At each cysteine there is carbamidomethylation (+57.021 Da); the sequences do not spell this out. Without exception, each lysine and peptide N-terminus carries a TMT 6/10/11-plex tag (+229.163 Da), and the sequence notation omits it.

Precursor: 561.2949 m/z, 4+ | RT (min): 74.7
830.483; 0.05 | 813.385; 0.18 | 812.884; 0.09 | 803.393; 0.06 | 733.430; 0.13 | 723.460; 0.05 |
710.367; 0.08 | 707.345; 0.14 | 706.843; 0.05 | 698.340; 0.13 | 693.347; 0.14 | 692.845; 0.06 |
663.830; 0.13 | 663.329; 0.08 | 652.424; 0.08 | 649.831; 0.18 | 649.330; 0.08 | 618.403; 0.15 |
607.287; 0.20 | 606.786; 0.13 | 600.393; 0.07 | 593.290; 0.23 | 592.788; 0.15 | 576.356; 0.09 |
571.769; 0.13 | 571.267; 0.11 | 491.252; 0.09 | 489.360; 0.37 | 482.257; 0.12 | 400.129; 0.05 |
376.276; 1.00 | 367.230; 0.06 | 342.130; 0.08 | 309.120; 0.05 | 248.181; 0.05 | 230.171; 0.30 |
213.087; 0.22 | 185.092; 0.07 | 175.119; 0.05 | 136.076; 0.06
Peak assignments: internal SP = 185.09, internal PD = 213.09, intact tag = 230.17, internal PDE = 342.13, b1 = 367.23, y1 = 376.28, b2 = 482.26, y2 = 489.36, b6++ = 491.25, b7++ = 571.27, b7++ M+1 = 571.77, y3-H2O = 600.39, b8++ = 606.79, y3 = 618.40, b9++ = 663.33, b10++ = 706.84, b4 = 710.37, y4 = 733.43, b12++ = 812.88, y5 = 830.48
Top hit: HDLDRDCALSPDELK
Confidence: 0.99
Chemical formula: C89[13C]8H158N24[15N]2O32S | Calculated monoisotopic mass: 2241.1465 Da | Error: +1.8 ppm | Share of listed intensity explained: 61% | Bonds covered: 12 of 14 | Protein: Mitochondrial Rho GTPase 1 (Rhot1, Q8BG51) | Residues: 329-343 | Species: Mus musculus

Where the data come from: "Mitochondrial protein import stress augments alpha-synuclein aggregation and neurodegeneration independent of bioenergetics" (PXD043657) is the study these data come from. Organism of origin: Mus musculus. Enzymatic digestion was performed using trypsin. Data acquired on Orbitrap Fusion Lumos.